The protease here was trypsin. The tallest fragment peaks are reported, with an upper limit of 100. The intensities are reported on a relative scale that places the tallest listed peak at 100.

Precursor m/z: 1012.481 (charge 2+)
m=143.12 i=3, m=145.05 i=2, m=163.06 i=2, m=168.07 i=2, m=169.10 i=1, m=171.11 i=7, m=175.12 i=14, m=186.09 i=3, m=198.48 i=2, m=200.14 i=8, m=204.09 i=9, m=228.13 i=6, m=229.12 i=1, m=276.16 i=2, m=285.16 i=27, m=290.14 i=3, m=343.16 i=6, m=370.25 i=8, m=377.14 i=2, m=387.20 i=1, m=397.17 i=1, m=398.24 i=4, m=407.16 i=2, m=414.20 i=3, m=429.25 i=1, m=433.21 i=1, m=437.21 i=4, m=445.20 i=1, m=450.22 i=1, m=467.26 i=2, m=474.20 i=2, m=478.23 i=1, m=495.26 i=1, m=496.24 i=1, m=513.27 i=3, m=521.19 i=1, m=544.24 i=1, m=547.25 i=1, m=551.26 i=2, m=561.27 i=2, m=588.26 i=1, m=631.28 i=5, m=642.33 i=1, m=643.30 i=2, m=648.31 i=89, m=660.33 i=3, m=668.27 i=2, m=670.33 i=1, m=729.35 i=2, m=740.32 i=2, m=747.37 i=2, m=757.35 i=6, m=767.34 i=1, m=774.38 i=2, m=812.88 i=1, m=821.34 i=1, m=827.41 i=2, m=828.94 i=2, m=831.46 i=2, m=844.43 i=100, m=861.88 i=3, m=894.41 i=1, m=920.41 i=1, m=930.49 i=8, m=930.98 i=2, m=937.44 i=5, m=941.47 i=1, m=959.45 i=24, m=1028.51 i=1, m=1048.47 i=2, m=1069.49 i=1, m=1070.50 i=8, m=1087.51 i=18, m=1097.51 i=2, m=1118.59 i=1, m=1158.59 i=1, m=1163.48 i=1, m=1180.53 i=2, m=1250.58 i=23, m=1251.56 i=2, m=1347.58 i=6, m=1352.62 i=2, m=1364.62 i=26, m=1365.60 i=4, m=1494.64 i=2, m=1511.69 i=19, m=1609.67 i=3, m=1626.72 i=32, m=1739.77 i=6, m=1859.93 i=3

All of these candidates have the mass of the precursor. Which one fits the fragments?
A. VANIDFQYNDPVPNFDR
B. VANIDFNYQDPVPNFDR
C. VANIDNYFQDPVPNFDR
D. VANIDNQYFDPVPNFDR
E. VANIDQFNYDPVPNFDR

Answer: B
Matched b and y ions stand at 18 for A, 21 for B, 18 for C, 16 for D and 16 for E.

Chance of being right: 99%
Fragment annotation:
- a2, 143.12
- b2, 171.11
- y1, 175.12
- internal AN, 186.09
- internal NI-CO, 200.14
- internal NI, 228.13
- internal ID, 229.12
- b3, 285.16
- y2, 290.14
- internal NID, 343.16
- a4, 370.25
- internal DFN, 377.14
- b4, 398.24
- internal YQD, 407.16
- internal ANID, 414.20
- y3, 437.21
- internal PNFD, 474.20
- b5-H2O, 495.26
- b5-NH3, 496.24
- b5, 513.27
- y4, 551.26
- y5-NH3, 631.28
- b6-H2O, 642.33
- b6-NH3, 643.30
- y5, 648.31
- b6, 660.33
- y6, 747.37
- b7-NH3, 757.35
- b7, 774.38
- y7-NH3, 827.41
- y7, 844.43
- y14-NH3++, 861.88
- b8-NH3, 920.41
- b8, 937.44
- y8, 959.45
- b9-NH3, 1048.47
- y9-NH3, 1070.50
- y9, 1087.51
- b10-NH3, 1163.48
- b10, 1180.53
- y10, 1250.58
- y11-NH3, 1347.58
- y11, 1364.62
- y12-NH3, 1494.64
- y12, 1511.69
- y13-NH3, 1609.67
- y13, 1626.72